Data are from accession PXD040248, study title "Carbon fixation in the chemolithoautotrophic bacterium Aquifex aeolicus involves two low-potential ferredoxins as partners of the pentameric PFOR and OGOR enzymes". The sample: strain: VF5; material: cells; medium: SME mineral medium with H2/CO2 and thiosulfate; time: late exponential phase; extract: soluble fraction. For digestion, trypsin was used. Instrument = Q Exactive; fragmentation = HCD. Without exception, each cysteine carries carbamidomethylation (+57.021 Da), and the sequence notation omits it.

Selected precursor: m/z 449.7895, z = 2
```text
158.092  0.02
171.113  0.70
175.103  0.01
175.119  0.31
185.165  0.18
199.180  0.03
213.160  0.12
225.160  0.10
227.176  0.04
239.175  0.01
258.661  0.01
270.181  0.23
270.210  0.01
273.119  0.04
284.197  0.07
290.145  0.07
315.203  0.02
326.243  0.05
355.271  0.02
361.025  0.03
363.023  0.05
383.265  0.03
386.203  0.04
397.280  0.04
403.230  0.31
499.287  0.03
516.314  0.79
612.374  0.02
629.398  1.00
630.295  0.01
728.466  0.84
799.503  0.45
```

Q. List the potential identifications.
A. VAVLLLDR, almost certain, 99%

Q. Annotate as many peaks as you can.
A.
ion	m/z
y1	175.119
y2	290.145
y3	403.230
y4	516.314
y4++	258.661
y5	629.398
y5++	315.203
y6	728.466
y7	799.503
b2	171.113
b3	270.181
b4	383.265
y1-NH3	158.092
y2-NH3	273.119
y3-NH3	386.203
y4-NH3	499.287
y5-NH3	612.374
a4	355.271
internal-VL-CO	185.165
internal-LL-CO	199.180
internal-VL	213.160
internal-LL	227.176
internal-AVL	284.197
internal-VLL	326.243
internal-AVLL	397.280

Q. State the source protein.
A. Uncharacterized protein (aq_199, O66578), residues 134 to 141.